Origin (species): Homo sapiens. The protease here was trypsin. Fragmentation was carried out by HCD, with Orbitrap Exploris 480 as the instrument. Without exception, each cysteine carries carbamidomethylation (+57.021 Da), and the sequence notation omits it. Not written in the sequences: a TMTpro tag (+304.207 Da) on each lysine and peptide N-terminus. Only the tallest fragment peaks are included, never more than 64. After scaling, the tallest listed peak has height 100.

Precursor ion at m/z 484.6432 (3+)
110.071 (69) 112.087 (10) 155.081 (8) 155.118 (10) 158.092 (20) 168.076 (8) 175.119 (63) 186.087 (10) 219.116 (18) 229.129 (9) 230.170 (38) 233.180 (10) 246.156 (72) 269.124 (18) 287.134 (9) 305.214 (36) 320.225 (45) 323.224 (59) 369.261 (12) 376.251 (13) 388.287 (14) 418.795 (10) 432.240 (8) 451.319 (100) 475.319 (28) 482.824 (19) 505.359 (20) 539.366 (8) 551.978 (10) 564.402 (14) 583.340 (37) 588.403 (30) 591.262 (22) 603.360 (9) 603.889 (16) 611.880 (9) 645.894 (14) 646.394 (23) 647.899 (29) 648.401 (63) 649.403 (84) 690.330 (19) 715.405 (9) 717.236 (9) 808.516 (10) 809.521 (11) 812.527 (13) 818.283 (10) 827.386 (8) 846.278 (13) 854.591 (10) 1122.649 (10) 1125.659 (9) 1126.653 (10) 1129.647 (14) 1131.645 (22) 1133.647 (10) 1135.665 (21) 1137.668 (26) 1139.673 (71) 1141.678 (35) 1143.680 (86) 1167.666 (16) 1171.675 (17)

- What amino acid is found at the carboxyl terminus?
  Arginine (R).

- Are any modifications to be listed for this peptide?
  The answer is no.

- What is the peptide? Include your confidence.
  KVQLEAR
Estimated confidence: 0.98

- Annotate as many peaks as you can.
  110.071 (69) [?] 112.087 (10) [imm(R-NH3)] 155.081 (8) [?] 155.118 (10) [?] 158.092 (20) [y1-NH3] 168.076 (8) [?] 175.119 (63) [y1] 186.087 (10) [?] 219.116 (18) [?] 229.129 (9) [y2-NH3] 230.170 (38) [?] 233.180 (10) [?] 246.156 (72) [y2] 269.124 (18) [?] 287.134 (9) [?] 305.214 (36) [whole tag] 320.225 (45) [?] 323.224 (59) [?] 369.261 (12) [b1++] 376.251 (13) [?] 388.287 (14) [?] 418.795 (10) [b2++] 432.240 (8) [?] 451.319 (100) [?] 475.319 (28) [?] 482.824 (19) [b3++] 505.359 (20) [?] 539.366 (8) [b4++] 551.978 (10) [?] 564.402 (14) [?] 583.340 (37) [?] 588.403 (30) [?] 591.262 (22) [?] 603.360 (9) [?] 603.889 (16) [b5++] 611.880 (9) [?] 645.894 (14) [?] 646.394 (23) [?] 647.899 (29) [?] 648.401 (63) [?] 649.403 (84) [?] 690.330 (19) [?] 715.405 (9) [y6] 717.236 (9) [?] 808.516 (10) [?] 809.521 (11) [?] 812.527 (13) [?] 818.283 (10) [?] 827.386 (8) [?] 846.278 (13) [?] 854.591 (10) [?] 1122.649 (10) [?] 1125.659 (9) [?] 1126.653 (10) [?] 1129.647 (14) [?] 1131.645 (22) [?] 1133.647 (10) [?] 1135.665 (21) [?] 1137.668 (26) [?] 1139.673 (71) [?] 1141.678 (35) [?] 1143.680 (86) [?] 1167.666 (16) [?] 1171.675 (17) [?]

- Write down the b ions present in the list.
  b1, b2, b3, b4 and b5.

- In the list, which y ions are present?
  y1, y2 and y6.